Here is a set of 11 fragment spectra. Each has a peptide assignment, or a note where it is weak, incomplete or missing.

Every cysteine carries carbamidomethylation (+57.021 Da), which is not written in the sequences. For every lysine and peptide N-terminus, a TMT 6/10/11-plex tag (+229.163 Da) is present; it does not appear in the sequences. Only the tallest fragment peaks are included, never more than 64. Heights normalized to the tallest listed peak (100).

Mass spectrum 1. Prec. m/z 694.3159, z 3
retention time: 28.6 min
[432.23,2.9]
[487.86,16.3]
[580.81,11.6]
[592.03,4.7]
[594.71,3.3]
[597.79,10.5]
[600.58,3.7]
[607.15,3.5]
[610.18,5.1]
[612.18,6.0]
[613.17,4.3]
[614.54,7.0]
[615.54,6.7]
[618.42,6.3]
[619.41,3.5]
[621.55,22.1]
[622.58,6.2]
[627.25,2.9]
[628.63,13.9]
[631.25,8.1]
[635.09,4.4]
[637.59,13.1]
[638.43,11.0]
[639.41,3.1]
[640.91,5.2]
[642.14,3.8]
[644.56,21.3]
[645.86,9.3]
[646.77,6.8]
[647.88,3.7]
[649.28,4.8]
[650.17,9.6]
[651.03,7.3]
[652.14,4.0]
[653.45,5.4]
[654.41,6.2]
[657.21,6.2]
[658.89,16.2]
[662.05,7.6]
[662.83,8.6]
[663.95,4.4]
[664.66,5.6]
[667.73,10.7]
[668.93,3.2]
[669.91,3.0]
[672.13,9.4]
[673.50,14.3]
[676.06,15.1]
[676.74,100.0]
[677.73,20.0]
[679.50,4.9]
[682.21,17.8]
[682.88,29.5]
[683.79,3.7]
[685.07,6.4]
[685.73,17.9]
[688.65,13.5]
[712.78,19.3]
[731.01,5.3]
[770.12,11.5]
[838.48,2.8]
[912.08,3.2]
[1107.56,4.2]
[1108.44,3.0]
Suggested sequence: GTPHSHQPQHSDHDASN
Assignment confidence: 55%
Next best: none in contention
Peak identities: {"y(10)": 1107.56, "y(11)++": 618.42, "b(7)++": 487.86, "b(11)++": 712.78, "b(12)++": 770.12, "b(14)+++": 597.79, "b(15)+++": 621.55, "precursor-H2O+++": 688.65, "y(10) M+1": 1108.44}

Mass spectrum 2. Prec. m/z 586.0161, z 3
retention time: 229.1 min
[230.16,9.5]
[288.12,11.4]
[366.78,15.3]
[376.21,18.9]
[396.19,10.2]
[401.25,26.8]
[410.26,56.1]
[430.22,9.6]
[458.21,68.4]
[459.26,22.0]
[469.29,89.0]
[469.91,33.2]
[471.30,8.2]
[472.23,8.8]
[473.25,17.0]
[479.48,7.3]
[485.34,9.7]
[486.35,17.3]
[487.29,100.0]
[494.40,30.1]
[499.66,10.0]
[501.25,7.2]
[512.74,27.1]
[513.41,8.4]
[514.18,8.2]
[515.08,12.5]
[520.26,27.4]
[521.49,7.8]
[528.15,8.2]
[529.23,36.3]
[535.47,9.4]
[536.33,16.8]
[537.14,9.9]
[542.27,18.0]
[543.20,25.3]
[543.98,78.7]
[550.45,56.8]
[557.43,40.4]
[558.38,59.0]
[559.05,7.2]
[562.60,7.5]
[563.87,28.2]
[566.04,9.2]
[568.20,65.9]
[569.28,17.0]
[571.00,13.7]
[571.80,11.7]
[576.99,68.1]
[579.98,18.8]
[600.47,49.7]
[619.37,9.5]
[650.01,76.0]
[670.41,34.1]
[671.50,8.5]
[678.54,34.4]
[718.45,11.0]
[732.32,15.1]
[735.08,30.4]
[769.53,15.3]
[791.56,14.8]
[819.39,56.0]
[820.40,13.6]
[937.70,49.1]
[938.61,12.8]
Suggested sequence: AGTCLSPAVIVGLLR
Assignment confidence: 99%
Next best: none in contention
Elemental formula: C75[13C]4H139N20[15N]O21S; Intensity explained: 48%
Peak identities: {"y(2)": 288.12, "y(3)": 401.25, "y(4)": 458.21, "y(5)": 557.43, "y(6)": 670.41, "y(7)": 769.53, "y(9)": 937.70, "y(9)++": 469.29, "y(10)++": 512.74, "b(4)": 619.37, "b(5)": 732.32, "b(6)": 819.39, "b(8)++": 494.40, "b(9)++": 543.98, "b(10)++": 600.47, "b(11)++": 650.01, "b(12)++": 678.54, "b(13)++": 735.08, "b(14)++": 791.56, "b(8)-H2O++": 485.34, "precursor-H2O+++": 579.98, "y(6) M+1": 671.50, "b(6) M+1": 820.40, "y(9) M+1": 938.61}

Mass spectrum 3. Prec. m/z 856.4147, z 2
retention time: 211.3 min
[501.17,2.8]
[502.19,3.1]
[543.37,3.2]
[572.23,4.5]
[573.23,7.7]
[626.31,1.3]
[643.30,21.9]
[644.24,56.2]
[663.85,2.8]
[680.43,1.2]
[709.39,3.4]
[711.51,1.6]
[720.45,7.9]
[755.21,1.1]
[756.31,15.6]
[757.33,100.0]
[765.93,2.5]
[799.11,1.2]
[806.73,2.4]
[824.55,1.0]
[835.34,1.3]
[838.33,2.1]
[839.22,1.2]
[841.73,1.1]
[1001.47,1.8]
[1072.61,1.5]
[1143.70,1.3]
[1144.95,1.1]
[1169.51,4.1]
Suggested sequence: LTVPDDMAANCIY
Assignment confidence: 90%
Next best: none in contention
Elemental formula: C71[13C]4H119N16[15N]O24S2; Intensity explained: 3%
Peak identities: {"y(10)": 1169.51, "b(3)": 543.37}

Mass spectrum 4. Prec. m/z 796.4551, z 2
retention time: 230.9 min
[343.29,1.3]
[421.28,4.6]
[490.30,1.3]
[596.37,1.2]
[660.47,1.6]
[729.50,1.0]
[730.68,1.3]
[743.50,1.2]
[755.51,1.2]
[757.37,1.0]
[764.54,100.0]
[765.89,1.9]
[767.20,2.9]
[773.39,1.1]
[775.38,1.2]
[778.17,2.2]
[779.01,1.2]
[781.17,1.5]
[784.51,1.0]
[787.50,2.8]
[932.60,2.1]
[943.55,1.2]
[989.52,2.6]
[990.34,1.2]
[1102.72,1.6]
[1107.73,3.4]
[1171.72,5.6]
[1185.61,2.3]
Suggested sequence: LM[Oxidation]LGPSVLDVFR
Assignment confidence: 90%
Next best: none in contention
Elemental formula: C70[13C]4H123N16[15N]O19S; Intensity explained: 15%
Peak identities: {"y(3)": 421.28, "y(8)": 932.60, "y(9)": 989.52, "b(1)": 343.29, "b(4)": 660.47, "b(7)": 943.55, "b(9)": 1171.72, "precursor-H2O++": 787.50, "y(9) M+1": 990.34}

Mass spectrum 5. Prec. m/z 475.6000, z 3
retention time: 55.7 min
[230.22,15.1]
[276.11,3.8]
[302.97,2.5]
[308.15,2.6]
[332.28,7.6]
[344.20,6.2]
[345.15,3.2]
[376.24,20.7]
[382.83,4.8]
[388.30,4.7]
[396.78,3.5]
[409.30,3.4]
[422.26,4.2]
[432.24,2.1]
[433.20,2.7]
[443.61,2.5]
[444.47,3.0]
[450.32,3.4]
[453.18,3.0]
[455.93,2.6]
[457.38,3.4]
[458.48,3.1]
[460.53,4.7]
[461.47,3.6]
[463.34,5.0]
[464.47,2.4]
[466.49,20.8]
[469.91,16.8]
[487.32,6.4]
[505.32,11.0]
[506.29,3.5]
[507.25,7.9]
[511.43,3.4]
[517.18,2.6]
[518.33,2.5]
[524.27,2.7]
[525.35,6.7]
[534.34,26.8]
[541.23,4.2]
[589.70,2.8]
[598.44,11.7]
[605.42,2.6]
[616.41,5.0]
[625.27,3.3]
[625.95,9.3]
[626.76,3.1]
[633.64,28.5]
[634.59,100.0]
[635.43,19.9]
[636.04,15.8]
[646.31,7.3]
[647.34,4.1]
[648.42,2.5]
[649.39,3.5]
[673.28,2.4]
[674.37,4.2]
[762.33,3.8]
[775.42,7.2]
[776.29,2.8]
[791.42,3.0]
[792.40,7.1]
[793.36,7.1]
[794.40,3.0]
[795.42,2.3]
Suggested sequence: NYREQEK
Assignment confidence: 99%
Next best: none in contention
Elemental formula: C56[13C]8H103N15[15N]2O19; Intensity explained: 17%
Peak identities: {"y(1)": 376.24, "y(2)": 505.32, "y(4)": 762.33, "b(1)": 344.20, "b(2)": 507.25, "b(4)": 792.40, "y(2)-H2O": 487.32, "precursor-H2O+++": 469.91, "y(2) M+1": 506.29}

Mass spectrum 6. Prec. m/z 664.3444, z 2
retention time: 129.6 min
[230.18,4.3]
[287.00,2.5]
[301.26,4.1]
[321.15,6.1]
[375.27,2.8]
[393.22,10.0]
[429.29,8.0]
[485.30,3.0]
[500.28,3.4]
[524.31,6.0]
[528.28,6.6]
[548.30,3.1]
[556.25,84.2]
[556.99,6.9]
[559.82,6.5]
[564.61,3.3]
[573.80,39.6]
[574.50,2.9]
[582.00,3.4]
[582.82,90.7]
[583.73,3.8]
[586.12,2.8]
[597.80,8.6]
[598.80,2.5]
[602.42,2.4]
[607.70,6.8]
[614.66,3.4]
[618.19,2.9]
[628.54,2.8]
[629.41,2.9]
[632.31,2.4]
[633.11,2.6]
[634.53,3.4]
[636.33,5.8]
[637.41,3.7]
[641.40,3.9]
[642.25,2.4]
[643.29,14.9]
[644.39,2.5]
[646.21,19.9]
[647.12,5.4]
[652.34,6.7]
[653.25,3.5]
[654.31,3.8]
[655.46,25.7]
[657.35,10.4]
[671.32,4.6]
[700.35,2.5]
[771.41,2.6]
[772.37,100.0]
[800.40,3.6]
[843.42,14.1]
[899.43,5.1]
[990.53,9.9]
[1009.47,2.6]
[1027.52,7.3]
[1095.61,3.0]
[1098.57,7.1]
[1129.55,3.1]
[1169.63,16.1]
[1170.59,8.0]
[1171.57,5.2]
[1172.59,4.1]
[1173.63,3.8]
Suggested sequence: AQVEDAFRY
Assignment confidence: 99%
Next best: none in contention
Elemental formula: C57[13C]4H91N14[15N]O18; Intensity explained: 53%
Peak identities: {"y(3)": 485.30, "y(4)": 556.25, "y(5)": 671.32, "y(6)": 800.40, "y(7)": 899.43, "y(8)": 1027.52, "b(1)": 301.26, "b(2)": 429.29, "b(3)": 528.28, "b(4)": 657.35, "b(5)": 772.37, "b(6)": 843.42, "b(7)": 990.53, "b(8)++": 573.80, "y(2)-NH3": 321.15, "y(5)-NH3": 654.31, "y(8)-H2O": 1009.47, "b(8)-NH3": 1129.55, "a(3)": 500.28, "precursor-H2O++": 655.46}

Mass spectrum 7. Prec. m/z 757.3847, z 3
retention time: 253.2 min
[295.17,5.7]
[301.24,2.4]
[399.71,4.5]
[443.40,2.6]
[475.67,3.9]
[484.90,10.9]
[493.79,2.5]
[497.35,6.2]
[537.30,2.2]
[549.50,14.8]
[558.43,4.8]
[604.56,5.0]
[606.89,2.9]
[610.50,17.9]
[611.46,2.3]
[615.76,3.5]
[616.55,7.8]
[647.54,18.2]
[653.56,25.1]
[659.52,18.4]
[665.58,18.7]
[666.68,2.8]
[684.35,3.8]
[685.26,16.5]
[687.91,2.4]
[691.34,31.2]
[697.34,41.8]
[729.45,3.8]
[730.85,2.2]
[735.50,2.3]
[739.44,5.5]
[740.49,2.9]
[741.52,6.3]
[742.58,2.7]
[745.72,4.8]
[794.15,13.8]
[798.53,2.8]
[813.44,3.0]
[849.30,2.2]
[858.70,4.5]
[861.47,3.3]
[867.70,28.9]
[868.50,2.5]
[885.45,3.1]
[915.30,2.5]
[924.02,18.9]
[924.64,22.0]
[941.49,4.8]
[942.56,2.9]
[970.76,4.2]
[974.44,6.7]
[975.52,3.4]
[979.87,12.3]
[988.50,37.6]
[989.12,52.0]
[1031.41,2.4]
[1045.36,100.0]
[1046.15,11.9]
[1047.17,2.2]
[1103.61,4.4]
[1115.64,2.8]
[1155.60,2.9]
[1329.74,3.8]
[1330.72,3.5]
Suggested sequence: APVIMGSTEDVQEFLEIY
Assignment confidence: 90%
Next best: none in contention
Elemental formula: C100[13C]4H161N20[15N]O33S; Intensity explained: 49%
Peak identities: {"y(2)": 295.17, "y(4)": 537.30, "y(5)": 684.35, "y(6)": 813.44, "y(7)": 941.49, "y(9)": 1155.60, "b(1)": 301.24, "b(3)": 497.35, "b(4)": 610.50, "b(5)": 741.52, "b(6)": 798.53, "b(7)": 885.45, "b(9)": 1115.64, "b(9)++": 558.43, "b(11)": 1329.74, "b(11)++": 665.58, "b(12)++": 729.45, "b(13)++": 794.15, "b(14)++": 867.70, "b(15)++": 924.02, "b(16)++": 988.50, "b(17)++": 1045.36, "b(9)-H2O++": 549.50, "b(16)-H2O++": 979.87, "b(4) M+1": 611.46, "b(5) M+1": 742.58, "y(7) M+1": 942.56, "b(11) M+1": 1330.72}

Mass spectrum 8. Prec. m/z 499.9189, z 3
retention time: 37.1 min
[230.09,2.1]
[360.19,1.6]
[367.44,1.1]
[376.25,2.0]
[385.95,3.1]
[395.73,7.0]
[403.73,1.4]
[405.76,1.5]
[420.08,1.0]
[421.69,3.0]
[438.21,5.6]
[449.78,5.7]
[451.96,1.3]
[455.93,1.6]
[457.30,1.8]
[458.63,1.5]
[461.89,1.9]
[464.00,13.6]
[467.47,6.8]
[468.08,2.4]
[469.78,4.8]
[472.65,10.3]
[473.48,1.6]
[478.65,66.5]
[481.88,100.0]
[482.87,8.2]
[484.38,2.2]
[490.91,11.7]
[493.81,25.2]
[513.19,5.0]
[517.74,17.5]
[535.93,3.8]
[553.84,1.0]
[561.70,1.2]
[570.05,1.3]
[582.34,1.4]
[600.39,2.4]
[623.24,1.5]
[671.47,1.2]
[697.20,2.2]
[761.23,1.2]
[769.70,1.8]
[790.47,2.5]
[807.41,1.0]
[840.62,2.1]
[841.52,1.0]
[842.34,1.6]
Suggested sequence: SM[Oxidation]CHHSHK
Assignment confidence: 99%
Next best: none in contention
Elemental formula: C56[13C]8H102N18[15N]2O17S2; Intensity explained: 13%
Peak identities: {"y(1)": 376.25, "y(2)": 513.19, "y(3)": 600.39, "y(6)++": 517.74, "b(2)": 464.00, "b(5)++": 449.78}

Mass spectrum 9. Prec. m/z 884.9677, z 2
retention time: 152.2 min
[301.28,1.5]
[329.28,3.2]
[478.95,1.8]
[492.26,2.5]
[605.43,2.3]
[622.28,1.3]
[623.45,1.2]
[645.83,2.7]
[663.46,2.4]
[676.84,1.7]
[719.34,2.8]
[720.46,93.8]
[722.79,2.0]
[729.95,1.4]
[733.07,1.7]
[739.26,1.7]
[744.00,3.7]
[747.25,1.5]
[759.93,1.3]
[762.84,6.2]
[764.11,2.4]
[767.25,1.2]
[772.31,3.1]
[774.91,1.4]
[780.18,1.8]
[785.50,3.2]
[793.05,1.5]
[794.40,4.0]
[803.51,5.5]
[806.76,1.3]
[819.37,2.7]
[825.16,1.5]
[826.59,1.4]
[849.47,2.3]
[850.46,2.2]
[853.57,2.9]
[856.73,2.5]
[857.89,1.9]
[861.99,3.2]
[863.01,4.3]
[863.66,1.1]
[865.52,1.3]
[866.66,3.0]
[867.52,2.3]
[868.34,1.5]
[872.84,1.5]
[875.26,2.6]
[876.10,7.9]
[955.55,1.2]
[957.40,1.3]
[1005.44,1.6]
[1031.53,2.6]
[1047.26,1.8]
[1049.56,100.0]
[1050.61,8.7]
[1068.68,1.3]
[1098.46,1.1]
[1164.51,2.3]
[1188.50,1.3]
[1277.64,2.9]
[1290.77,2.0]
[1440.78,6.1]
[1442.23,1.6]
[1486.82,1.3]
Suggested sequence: VYLDPSTREPVTY
Assignment confidence: 99%
Next best: none in contention
Elemental formula: C78[13C]4H126N17[15N]O25; Intensity explained: 69%
Peak identities: {"y(9)": 1049.56, "y(10)": 1164.51, "y(11)": 1277.64, "y(12)": 1440.78, "b(1)": 329.28, "b(2)": 492.26, "b(3)": 605.43, "b(4)": 720.46, "b(11)": 1486.82, "b(11)++": 744.00, "y(9)-H2O": 1031.53, "precursor-H2O++": 876.10, "y(9) M+1": 1050.61}

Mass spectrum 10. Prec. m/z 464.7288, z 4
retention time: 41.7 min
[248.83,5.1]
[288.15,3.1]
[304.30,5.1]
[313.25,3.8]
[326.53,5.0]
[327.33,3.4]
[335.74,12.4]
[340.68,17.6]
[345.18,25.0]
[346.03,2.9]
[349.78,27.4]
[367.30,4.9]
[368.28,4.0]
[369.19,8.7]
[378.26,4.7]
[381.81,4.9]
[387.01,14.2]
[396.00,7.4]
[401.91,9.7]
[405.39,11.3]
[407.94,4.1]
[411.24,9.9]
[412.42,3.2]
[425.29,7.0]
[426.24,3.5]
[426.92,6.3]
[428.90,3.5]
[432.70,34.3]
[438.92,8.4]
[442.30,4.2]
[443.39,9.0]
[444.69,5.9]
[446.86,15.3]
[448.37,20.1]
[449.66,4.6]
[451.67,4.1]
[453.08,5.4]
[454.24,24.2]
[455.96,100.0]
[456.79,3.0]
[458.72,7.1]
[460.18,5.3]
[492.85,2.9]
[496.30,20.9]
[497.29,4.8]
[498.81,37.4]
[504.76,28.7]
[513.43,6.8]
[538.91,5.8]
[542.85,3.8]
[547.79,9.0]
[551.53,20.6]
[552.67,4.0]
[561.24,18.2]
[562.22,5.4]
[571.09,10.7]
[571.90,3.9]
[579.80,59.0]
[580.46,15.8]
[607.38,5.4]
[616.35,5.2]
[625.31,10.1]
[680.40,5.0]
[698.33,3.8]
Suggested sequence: DTN[Deamidated]HGPQNHEAHLR
Assignment confidence: 95%
Next best: none in contention
Elemental formula: C74[13C]4H119N26[15N]O26; Intensity explained: 41%
Peak identities: {"y(2)": 288.15, "y(3)": 425.29, "y(4)": 496.30, "y(5)": 625.31, "y(7)++": 438.92, "y(8)+++": 335.74, "y(9)++": 551.53, "y(10)++": 579.80, "y(10)+++": 387.01, "y(11)+++": 432.70, "y(13)+++": 504.76, "b(1)": 345.18, "b(3)": 561.24, "b(4)": 698.33, "b(4)++": 349.78, "b(8)++": 547.79, "y(4) M+1": 497.29, "b(3) M+1": 562.22}

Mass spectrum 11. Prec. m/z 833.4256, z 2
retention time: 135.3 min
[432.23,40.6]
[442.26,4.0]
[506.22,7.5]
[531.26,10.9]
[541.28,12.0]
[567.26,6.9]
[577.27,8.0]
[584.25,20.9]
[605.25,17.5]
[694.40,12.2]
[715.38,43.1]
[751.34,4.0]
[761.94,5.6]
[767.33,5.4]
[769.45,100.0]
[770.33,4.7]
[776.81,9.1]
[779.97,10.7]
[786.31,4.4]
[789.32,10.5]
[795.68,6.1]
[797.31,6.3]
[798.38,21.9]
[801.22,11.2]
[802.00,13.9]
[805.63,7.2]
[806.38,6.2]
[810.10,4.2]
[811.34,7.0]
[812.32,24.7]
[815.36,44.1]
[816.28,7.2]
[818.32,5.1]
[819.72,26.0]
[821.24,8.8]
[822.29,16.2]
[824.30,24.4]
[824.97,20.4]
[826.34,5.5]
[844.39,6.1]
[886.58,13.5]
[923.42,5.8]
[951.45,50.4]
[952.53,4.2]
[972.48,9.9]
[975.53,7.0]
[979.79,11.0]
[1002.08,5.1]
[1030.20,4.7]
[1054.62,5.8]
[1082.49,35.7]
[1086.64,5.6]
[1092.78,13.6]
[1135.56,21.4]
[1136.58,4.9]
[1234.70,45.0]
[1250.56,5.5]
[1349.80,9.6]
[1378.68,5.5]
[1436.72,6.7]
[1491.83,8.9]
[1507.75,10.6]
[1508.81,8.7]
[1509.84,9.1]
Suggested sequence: SDVYQEMPAQLR
Assignment confidence: 99%
Next best: none in contention
Elemental formula: C69[13C]4H117N18[15N]O23S; Intensity explained: 43%
Peak identities: {"y(5)": 584.25, "y(6)": 715.38, "y(7)": 844.39, "y(8)": 972.48, "y(9)": 1135.56, "y(10)": 1234.70, "y(11)": 1349.80, "b(2)": 432.23, "b(3)": 531.26, "b(4)": 694.40, "b(5)": 822.29, "b(6)": 951.45, "b(7)": 1082.49, "b(9)": 1250.56, "b(10)": 1378.68, "b(11)": 1491.83, "y(5)-NH3": 567.26, "y(7)-H2O": 826.34, "a(6)": 923.42, "precursor-H2O++": 824.30, "b(6) M+1": 952.53, "y(9) M+1": 1136.58}

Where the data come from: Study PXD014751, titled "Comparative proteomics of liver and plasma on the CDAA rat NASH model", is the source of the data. The biological material was derived from Rattus norvegicus. Rats were fed a choline-deficient L-amino acid-defined (CDAA) diet with cholesterol to induce NASH or a choline-supplemented (CSAA) control diet, and liver and plasma were profiled by TMT proteomics at 12 weeks to find fibrosis-predictive plasma biomarkers. Healthy and diseased animals were distributed equally across TMT plexes, and the results were integrated with liver RNA-Seq and histology. The sample: strain: Han Wistar (RjHan:WI); time: 12 weeks on diet; diet: CDAA and CSAA animals mixed in one TMT plex. The proteins had been digested by trypsin. Mass spectrometer Orbitrap Fusion Lumos, fragmentation CID. Low-resolution MS/MS; allow 0.5 m/z on fragment masses.